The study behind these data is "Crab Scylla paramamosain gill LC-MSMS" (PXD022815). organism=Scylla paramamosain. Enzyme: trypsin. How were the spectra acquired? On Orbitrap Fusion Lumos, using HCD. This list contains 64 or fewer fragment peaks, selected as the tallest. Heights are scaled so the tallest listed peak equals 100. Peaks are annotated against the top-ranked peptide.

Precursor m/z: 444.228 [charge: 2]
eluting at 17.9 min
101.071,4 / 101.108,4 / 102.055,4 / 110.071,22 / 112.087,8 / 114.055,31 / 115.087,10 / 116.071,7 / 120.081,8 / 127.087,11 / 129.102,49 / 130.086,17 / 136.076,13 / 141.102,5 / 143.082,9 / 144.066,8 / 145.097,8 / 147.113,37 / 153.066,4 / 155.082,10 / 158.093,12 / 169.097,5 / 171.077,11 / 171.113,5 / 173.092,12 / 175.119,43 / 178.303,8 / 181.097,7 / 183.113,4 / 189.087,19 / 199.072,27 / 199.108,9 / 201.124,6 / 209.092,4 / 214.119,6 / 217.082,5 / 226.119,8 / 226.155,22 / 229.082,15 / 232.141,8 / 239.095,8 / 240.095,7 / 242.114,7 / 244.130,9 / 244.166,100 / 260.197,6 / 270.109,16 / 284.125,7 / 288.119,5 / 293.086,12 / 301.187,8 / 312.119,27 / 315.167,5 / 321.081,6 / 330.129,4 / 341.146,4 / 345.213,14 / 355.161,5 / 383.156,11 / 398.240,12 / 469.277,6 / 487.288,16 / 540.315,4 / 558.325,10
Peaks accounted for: 147.113: y1 +K, 244.166: y2 +P, 345.213: y3 +T, 487.288: y5 +AA, 558.325: y6 +A, 114.055: b1 +[Acetyl]-A, 229.082: b2 +D, 330.129: b3 +T, 129.102: y1-H2O, 130.086: y1-NH3, 226.155: y2-H2O, 398.240: y4-H2O, 469.277: y5-H2O, 540.315: y6-H2O, 312.119: b3-H2O, 383.156: b4-H2O, 214.119: int(AAA), 226.119: int(TAA-H2O), 244.130: int(TAA), 270.109: int(DTA-H2O), 288.119: int(DTA), 315.167: int(TAAA), 101.108: K immonium
Leading candidate: [Acetyl]-ADTAAATPK (confidence 99%)
Modified residues: acetylation on the N-terminus; Theoretical neutral mass: 886.4396 Da; Intensity explained: 53%; Bonds covered: 7 of 8; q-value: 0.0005; Protein: Histone H1-like protein (D2DSM6); Protein positions: 2-10; Protein's organism: Scylla paramamosain; Stretches of unproven order: none